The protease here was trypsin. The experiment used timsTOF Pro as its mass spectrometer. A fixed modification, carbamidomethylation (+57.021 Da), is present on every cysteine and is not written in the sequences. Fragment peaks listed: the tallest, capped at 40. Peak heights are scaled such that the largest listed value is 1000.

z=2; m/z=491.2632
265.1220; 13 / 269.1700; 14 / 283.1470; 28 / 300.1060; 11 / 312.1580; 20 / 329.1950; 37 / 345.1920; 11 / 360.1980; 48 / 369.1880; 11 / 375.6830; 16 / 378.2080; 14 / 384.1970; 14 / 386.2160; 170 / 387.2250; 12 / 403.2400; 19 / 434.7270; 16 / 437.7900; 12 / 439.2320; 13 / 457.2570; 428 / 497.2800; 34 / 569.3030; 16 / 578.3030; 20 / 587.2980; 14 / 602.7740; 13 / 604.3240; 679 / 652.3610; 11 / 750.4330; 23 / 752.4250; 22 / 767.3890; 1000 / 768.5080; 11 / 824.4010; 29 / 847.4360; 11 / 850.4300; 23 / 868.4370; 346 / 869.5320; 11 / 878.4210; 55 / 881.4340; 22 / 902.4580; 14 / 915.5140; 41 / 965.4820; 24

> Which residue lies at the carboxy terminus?
Arginine, R.

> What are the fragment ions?
y3 = 329.1950; y4 = 386.2160; y5 = 457.2570; y6 = 604.3240; y7 = 767.3890; y7^2 = 384.1970; y8 = 868.4370; y8^2 = 434.7270; b3 = 378.2080; y4-NH3 = 369.1880; y6-NH3 = 587.2980; y7-NH3^2 = 375.6830; y8-H2O = 850.4300; b3-H2O = 360.1980; b5-H2O = 578.3030; internal TY = 265.1220

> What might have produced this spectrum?
LTYFAGPGR
Match confidence: very high

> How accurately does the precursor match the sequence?
Compared with the calculated m/z (491.2613), the error amounts to +4.0 ppm.

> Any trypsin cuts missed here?
There are none.